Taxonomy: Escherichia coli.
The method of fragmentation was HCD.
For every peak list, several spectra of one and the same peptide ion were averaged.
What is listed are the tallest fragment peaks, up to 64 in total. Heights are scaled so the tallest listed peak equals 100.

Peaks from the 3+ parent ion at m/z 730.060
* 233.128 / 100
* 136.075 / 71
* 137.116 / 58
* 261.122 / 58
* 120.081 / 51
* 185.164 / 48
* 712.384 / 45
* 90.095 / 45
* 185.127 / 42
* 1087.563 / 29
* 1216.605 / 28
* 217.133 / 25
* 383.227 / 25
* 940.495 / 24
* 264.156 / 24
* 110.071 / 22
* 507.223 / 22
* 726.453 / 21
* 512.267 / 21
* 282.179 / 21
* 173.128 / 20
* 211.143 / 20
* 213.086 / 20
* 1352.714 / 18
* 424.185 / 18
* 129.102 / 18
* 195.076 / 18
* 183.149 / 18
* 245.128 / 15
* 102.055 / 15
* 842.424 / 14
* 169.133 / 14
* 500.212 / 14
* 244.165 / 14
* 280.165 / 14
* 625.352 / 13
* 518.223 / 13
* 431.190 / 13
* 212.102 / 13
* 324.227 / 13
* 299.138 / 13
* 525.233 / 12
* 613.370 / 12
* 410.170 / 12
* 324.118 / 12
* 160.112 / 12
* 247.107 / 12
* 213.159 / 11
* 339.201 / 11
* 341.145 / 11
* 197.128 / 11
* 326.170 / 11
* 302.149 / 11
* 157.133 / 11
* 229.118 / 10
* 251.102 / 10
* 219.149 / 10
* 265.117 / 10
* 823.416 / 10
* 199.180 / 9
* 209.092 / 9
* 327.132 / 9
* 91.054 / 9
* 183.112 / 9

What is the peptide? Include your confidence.
1. LVPYYTVK[Label:13C(6)15N(2)]EFVESLETPR[Label:13C(6)15N(4)] 99%

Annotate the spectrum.
102.055 imm(E), 120.081 imm(F), 136.075 imm(Y), 183.112 y_3-H2O++, 185.127 y_1, 185.164 a_2, 213.159 b_2, 282.179 y_2, 383.227 y_3, 424.185 internal PYY, 512.267 y_4, 525.233 internal PYYT, 625.352 y_5, 712.384 y_6, 823.416 y_7-H2O, 940.495 y_8, 1087.563 y_9, 1216.605 y_10, 1352.714 y_11

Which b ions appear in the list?
b2.

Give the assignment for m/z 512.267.
You are looking at y_4 at m/z 512.267, which corresponds to the last 4 residues (ETPR), charge 1+.